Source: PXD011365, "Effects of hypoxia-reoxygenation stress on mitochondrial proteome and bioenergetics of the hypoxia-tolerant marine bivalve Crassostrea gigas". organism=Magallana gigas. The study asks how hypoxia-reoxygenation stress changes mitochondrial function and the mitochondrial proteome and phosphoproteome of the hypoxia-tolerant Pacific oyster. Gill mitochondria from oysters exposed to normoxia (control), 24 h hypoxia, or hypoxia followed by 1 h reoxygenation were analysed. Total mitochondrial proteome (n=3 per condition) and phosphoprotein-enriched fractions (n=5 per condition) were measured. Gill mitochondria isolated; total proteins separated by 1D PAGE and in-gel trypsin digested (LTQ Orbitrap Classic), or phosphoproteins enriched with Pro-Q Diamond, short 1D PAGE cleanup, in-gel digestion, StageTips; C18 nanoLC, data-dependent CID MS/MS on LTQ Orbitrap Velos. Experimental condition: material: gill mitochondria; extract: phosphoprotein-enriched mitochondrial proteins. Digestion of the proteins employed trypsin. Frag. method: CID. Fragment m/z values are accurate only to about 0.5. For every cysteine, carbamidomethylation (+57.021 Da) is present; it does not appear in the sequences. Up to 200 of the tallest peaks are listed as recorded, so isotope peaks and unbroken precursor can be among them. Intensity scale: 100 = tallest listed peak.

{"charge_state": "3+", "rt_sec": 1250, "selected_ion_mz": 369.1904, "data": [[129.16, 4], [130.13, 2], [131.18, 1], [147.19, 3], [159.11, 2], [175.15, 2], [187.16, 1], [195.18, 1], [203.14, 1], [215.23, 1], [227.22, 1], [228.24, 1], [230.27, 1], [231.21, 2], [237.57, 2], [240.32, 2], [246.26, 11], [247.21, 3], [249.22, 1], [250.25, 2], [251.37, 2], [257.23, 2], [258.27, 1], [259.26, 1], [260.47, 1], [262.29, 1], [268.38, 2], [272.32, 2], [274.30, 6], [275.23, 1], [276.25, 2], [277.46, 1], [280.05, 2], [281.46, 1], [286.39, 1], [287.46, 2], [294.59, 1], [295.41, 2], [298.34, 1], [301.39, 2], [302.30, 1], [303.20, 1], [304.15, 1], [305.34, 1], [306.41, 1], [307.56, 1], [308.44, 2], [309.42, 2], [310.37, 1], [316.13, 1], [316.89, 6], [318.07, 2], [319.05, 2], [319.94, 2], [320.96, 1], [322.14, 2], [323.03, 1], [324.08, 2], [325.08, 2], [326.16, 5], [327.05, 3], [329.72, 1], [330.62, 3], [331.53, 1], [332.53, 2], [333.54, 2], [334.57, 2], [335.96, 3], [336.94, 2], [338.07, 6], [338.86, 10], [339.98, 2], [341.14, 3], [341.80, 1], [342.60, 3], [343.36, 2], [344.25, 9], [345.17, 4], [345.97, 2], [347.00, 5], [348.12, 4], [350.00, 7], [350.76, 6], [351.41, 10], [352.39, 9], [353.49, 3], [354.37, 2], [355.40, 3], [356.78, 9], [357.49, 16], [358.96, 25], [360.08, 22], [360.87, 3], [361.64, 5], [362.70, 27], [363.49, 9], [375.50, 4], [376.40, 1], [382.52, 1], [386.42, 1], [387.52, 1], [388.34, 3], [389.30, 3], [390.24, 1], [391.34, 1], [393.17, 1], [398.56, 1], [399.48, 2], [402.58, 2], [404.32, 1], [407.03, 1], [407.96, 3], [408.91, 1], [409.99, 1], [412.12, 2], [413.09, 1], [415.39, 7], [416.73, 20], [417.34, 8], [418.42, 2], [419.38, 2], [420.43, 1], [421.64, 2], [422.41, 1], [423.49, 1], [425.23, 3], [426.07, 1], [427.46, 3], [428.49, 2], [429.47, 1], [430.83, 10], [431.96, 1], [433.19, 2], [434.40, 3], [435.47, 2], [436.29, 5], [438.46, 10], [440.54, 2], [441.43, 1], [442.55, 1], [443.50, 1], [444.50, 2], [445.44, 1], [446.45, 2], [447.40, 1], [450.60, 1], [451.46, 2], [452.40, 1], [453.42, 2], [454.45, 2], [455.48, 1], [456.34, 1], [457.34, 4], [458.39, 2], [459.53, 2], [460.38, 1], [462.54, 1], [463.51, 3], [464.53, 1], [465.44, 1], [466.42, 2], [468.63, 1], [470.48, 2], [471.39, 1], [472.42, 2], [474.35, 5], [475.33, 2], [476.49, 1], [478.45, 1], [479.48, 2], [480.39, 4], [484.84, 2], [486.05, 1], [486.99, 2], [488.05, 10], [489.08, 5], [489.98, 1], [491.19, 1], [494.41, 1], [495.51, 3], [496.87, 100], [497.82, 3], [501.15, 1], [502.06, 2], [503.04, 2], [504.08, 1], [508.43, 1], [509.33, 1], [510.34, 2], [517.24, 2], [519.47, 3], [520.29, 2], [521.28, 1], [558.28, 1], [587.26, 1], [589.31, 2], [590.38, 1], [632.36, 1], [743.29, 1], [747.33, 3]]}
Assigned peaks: 147.19 [y1+], 246.26 [y2+], 474.35 [y4+], 589.31 [y5+], 416.73 [y7++], 496.87 [y8++], 430.83 [b7++], 475.33 [y4+ isotope], 590.38 [y5+ isotope]
ID: ICDKDVEVK - firm
Mods: only the fixed ones; Molecular formula: C46H80N12O17S; Precursor mass error: +0.8 ppm; Matched intensity: 22%; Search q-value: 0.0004